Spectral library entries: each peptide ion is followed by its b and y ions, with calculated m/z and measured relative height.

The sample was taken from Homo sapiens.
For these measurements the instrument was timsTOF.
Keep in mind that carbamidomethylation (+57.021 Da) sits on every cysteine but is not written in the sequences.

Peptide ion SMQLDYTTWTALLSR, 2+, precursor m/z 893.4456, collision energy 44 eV
• 262.151[73.9] y2
• 347.138[62.2] b3
• 375.235[90.1] y3
• 460.222[75.7] b4
• 488.319[31.5] y4
• 559.356[63.1] y5
• 575.249[48.7] b5
• 660.404[78.4] y6
• 738.313[61.3] b6
• 839.360[73.9] b7
• 846.483[100.0] y7
• 947.531[63.1] y8
• 1048.579[38.7] y9
• 1211.642[62.2] y10
• 1326.669[9.9] y11
• 1439.753[50.4] y12

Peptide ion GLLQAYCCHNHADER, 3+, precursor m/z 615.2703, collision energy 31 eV
• 284.197[25.9] b3
• 304.162[21.9] y2
• 412.255[27.1] b4
• 419.188[17.0] y3
• 490.226[33.2] y4
• 599.727[56.3] y9^2
• 627.284[19.4] y5
• 681.259[100.0] y10^2
• 716.778[67.6] y11^2
• 741.327[21.9] y6
• 780.807[59.5] y12^2
• 837.349[38.5] y13^2
• 878.386[24.7] y7
• 1038.417[42.9] y8
• 1198.448[17.0] y9
• 1432.548[17.0] y11

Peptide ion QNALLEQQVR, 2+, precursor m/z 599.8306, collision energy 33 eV
• 314.146[100.0] b3
• 402.246[11.5] y3
• 427.230[20.1] b4
• 530.305[16.7] y4
• 540.314[31.1] b5
• 659.347[74.7] y5
• 772.431[55.0] y6
• 885.515[31.1] y7
• 956.552[27.8] y8
• 1070.595[34.4] y9

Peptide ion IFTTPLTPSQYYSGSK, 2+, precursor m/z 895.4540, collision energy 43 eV
• 362.207[45.9] b3
• 378.198[7.4] y4
• 541.262[72.9] y5
• 560.308[20.5] b5
• 673.392[35.3] b6
• 704.325[50.8] y6
• 1016.468[67.2] y9
• 1117.516[53.3] y10
• 1230.600[100.0] y11
• 1327.653[44.3] y12
• 1529.748[56.5] y14

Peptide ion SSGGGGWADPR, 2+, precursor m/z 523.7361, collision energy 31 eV
• 272.172[100.0] y2
• 289.114[10.4] b4
• 387.199[21.1] y3
• 458.236[16.0] y4
• 589.237[13.8] b7
• 644.315[42.5] y5
• 701.337[29.6] y6
• 758.358[15.4] y7
• 775.301[21.4] b9
• 815.379[12.6] y8
• 872.401[28.9] y9
• 959.433[16.7] y10

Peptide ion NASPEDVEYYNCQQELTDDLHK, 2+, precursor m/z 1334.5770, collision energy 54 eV
• 397.256[65.5] y3
• 512.283[27.3] y4
• 614.242[81.8] b6
• 627.310[51.8] y5
• 713.310[37.3] b7
• 728.357[40.9] y6
• 842.353[100.0] b8
• 970.484[79.1] y8
• 1005.416[24.5] b9
• 1098.543[20.0] y9
• 1386.632[80.0] y11

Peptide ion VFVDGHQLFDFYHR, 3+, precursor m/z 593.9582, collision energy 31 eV
• 311.658[60.8] y4^2
• 312.178[27.1] y2
• 475.241[22.5] y3
• 622.310[22.5] y4
• 631.807[37.1] y9^2
• 660.318[100.0] y10^2
• 717.831[13.3] y11^2
• 737.337[70.4] y5
• 767.365[54.6] y12^2
• 840.900[43.8] y13^2
• 884.405[57.1] y6
• 896.462[23.8] b8
• 997.489[32.1] y7
• 1125.548[3.8] y8
• 1158.558[20.4] b10
• 1319.628[9.2] y10

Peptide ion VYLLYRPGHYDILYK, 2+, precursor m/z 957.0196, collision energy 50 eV
• 263.139[92.7] b2
• 310.176[100.0] y2
• 376.223[54.8] b3
• 423.260[54.1] y3
• 489.307[37.9] b4
• 536.344[63.7] y4
• 651.371[24.2] y5
• 652.370[26.6] b5
• 808.472[60.5] b6
• 814.435[30.6] y6
• 951.493[55.7] y7
• 1099.605[33.9] b9
• 1105.568[41.9] y9
• 1424.732[18.5] y11

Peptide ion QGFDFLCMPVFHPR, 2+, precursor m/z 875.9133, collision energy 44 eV
• 272.172[23.7] y2
• 333.156[37.0] b3
• 409.231[100.0] y3
• 556.299[40.5] y4
• 595.251[37.6] b5
• 708.335[47.4] b6
• 752.420[75.7] y6
• 868.366[16.2] b7
• 883.461[53.2] y7
• 1043.491[66.5] y8
• 1156.575[41.6] y9